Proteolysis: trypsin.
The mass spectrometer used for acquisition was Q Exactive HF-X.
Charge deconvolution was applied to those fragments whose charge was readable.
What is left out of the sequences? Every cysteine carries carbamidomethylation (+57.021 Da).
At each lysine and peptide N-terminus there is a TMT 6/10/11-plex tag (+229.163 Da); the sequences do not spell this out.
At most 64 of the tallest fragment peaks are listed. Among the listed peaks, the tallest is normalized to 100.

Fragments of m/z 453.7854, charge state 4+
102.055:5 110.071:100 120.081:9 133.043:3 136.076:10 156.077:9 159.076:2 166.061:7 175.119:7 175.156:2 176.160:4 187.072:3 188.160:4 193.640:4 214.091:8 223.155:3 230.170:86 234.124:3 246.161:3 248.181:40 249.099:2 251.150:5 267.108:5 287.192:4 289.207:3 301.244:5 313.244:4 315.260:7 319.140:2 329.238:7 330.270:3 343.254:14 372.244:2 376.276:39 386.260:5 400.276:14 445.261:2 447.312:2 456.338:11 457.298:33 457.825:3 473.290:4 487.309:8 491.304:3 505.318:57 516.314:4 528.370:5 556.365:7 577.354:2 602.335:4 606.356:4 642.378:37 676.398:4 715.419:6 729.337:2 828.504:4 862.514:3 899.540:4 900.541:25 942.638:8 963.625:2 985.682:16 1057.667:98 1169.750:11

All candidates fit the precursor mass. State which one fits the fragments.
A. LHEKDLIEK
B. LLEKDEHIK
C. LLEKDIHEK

C (LLEKDIHEK).

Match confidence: 99%
Fragment assignments:
m/z 110.071: Imm-H
m/z 1057.667: b5
m/z 230.170: tag ion
m/z 505.318: y2
m/z 376.276: y1
m/z 642.378: y3
m/z 343.254: b1
m/z 456.338: b2
m/z 487.309: y2-H2O
m/z 942.638: b4
m/z 315.260: a1
m/z 715.419: int. LEKD
m/z 251.150: int. IH
m/z 102.055: Imm-E
m/z 267.108: int. HE
m/z 473.290: int. KD
m/z 602.335: int. EKD
m/z 223.155: int. IH-CO
m/z 249.099: int. HE-H2O